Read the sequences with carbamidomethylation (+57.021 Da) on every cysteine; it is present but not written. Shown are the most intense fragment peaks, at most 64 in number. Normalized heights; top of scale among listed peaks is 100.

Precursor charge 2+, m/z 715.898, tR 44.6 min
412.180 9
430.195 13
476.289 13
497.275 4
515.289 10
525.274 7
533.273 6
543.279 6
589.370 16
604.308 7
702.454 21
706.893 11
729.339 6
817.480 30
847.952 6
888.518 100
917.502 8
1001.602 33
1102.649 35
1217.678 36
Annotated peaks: 476.289 -> y4, 589.370 -> y5 +I, 702.454 -> y6 +I, 817.480 -> y7 +D, 888.518 -> y8 +A, 1001.602 -> y9 +I, 1102.649 -> y10 +T, 1217.678 -> y11 +D, 430.195 -> b4, 543.279 -> b5 +I, 729.339 -> b7 +AD, 412.180 -> b4-H2O, 525.274 -> b5-H2O, 706.893 -> precursor-H2O 2+
Peptide candidates:
#1 (fo)-GKDTIADIITSIR [55%]
#2 GK(fo)DTIADIITSIR [35%]
Protein: Small ribosomal subunit protein uS8c (rps8, P56801)
Protein's organism: Arabidopsis thaliana

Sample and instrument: Species: Arabidopsis thaliana. Experimental condition: strain: Col-0; time: 2.5 weeks growth; medium: soil, 16 hour photoperiod. enzyme=trypsin. Instrument for these spectra: Q Exactive.